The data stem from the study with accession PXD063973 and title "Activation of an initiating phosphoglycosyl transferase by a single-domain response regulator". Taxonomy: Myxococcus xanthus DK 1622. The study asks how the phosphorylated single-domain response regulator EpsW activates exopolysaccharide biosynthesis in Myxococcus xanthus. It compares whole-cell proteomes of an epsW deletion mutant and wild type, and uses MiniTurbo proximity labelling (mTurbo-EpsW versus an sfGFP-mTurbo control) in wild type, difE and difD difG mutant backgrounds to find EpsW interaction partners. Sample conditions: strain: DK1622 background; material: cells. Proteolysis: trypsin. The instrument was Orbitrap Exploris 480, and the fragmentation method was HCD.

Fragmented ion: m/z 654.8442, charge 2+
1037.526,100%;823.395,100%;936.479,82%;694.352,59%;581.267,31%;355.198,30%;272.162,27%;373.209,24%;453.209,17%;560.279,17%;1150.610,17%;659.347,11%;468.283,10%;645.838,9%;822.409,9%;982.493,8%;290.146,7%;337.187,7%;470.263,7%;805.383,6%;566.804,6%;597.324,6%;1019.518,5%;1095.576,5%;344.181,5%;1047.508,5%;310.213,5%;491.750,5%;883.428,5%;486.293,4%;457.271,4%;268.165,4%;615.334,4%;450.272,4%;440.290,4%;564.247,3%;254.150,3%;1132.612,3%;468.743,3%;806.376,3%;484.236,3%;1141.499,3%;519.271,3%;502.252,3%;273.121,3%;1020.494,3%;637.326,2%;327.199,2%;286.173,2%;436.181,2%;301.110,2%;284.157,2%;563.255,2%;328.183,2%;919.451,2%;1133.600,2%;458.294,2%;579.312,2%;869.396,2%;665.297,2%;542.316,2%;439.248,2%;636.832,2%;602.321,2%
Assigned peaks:
  290.146 y2+ +DR
  453.209 y3+ +Y
  581.267 y4+ +Q
  694.352 y5+ +L
  823.395 y6+ +E
  936.479 y7+ +L
  468.743 y7++
  1037.526 y8+ +T
  519.271 y8++
  1150.610 y9+ +L
  272.162 b3+ +SAL
  373.209 b4+ +T
  486.293 b5+ +L
  615.334 b6+ +E
  273.121 y2-NH3+
  436.181 y3-NH3+
  563.255 y4-H2O+
  564.247 y4-NH3+
  805.383 y6-H2O+
  806.376 y6-NH3+
  919.451 y7-NH3+
  1019.518 y8-H2O+
  1020.494 y8-NH3+
  566.804 y9-H2O++
  602.321 y10-H2O++
  254.150 b3-H2O+
  355.198 b4-H2O+
  468.283 b5-H2O+
  597.324 b6-H2O+
  458.294 a5+
  645.838 parent-H2O++
  344.181 int TLE
Sequence: SALTLELQYDR
Reliability: 99%
Runners-up: n/a
Modifications: none
Molecular formula: C57H93N15O20
Calculated mass: 1307.6721 Da
Precursor error: +1.3 ppm
Matched intensity: 81%
Bonds covered: 8 of 10
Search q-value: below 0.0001
Protein: Non-ribosomal peptide synthase (MXAN_4598, Q1D3K7)
Location: 389-399
Species: Myxococcus xanthus
Precursor neutral mass: 1307.674 Da